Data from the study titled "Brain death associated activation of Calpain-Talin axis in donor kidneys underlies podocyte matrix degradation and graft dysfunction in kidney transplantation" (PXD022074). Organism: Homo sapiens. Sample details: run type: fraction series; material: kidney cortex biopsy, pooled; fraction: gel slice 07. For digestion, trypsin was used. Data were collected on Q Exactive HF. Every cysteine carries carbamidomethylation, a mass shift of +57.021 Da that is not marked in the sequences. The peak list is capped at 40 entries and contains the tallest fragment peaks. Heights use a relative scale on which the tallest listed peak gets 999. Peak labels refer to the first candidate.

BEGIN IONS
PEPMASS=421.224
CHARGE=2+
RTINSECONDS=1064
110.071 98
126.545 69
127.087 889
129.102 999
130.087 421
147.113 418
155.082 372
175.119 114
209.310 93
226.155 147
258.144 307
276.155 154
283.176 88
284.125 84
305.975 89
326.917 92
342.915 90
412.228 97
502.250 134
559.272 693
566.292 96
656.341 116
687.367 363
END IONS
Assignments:
147.113  y1+ +K
276.155  y2+ +E
502.250  y4+ +PE
559.272  y5+ +G
687.367  y6+ +K
155.082  b2+ +GP
283.176  b3+ +K
566.292  b6+ +GPE
129.102  y1-H2O+
130.087  y1-NH3+
258.144  y2-H2O+
127.087  a2+
226.155  internal-PK
284.125  internal-GPE
Hits:
#1 GPKGPEEK	firm
Modified residues: none
Theoretical neutral mass: 840.4341 Da
Share of listed intensity explained: 86%
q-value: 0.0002
Observed mass: 840.433 Da